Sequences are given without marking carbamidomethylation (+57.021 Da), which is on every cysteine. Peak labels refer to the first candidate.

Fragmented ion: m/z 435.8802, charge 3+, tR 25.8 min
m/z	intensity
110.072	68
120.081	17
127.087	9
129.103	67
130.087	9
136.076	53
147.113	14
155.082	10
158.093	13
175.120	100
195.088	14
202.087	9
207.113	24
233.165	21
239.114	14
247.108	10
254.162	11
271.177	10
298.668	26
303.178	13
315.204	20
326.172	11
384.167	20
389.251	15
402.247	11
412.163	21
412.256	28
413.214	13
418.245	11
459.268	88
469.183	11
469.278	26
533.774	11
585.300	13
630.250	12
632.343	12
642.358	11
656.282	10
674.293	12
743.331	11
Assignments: y1-18 129.10, y1-17 130.09, immonium Y 136.08, y1 147.11, b2 254.16, y3 315.20, b3-17 384.17, y4 412.26, y5 469.28, y6 632.34, b6-18 656.28, b6 674.29
Peptide matches:
#1 RPM[Oxidation]DGTYGPPAK (prob. 99%)
Mods: oxidation on M3; Chemical formula: C56H88N16O18S; Calculated mass: 1304.6183 Da; Precursor error: +0.3 ppm; Source protein: AT-rich interactive domain-containing protein 1A (ARID1A, O14497); Taxon: Homo sapiens; Measured neutral mass: 1304.619 Da

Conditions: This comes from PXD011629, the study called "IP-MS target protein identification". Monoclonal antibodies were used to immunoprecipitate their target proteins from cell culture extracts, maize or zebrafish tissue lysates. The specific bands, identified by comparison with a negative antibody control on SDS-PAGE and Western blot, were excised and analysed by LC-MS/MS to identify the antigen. Experimental condition: material: SDS-PAGE gel band of immunoprecipitate; treatment: immunoprecipitation with monoclonal antibody; extract: antibody pull-down, in-gel digest. For digestion, trypsin was used. Precursor fragmentation: HCD.